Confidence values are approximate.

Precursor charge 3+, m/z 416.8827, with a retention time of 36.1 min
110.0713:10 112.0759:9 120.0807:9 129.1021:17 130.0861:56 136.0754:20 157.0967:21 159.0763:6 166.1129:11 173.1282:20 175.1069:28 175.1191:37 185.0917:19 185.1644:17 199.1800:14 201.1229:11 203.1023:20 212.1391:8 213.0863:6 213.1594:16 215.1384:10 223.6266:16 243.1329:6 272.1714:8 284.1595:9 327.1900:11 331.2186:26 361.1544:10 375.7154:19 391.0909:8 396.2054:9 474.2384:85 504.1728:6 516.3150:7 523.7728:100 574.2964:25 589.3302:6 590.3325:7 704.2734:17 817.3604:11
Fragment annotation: [(166.1129, "y2^2"), (173.1282, "int(TV-CO)"), (175.1069, "a2"), (175.1191, "y1"), (185.0917, "b2-H2O"), (185.1644, "int(VL-CO)"), (201.1229, "int(TV)"), (203.1023, "b2"), (213.1594, "int(VL)"), (223.6266, "y3^2"), (284.1595, "b3-H2O"), (331.2186, "y2"), (361.1544, "y5^2"), (391.0909, "int(C[Carbamidomethyl]DD)"), (474.2384, "y7^2"), (504.1728, "int(IC[Carbamidomethyl]DD)"), (523.7728, "y8^2"), (574.2964, "y9^2"), (704.2734, "y5-NH3"), (817.3604, "y6-NH3")]
Ranked matches:
#1 TTVLIC[Carbamidomethyl]DDRR [secure]
Modified residues: carbamidomethylation on C6
Molecular formula: C50H89N17O18S
Precursor error: -2.4 ppm
Matched intensity: 66%
Backbone bonds with an ion: 7 of 9
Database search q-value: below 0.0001
Source protein: Two-component system response regulator (RAM_03910, A0A9R0NRF7)
Organism: Amycolatopsis mediterranei

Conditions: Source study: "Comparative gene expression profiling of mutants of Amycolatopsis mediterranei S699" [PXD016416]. The analysed material came from Amycolatopsis mediterranei S699. Sample details: material: cells. Proteins were subjected to digestion with trypsin. Tandem mass spectra were obtained on Q Exactive.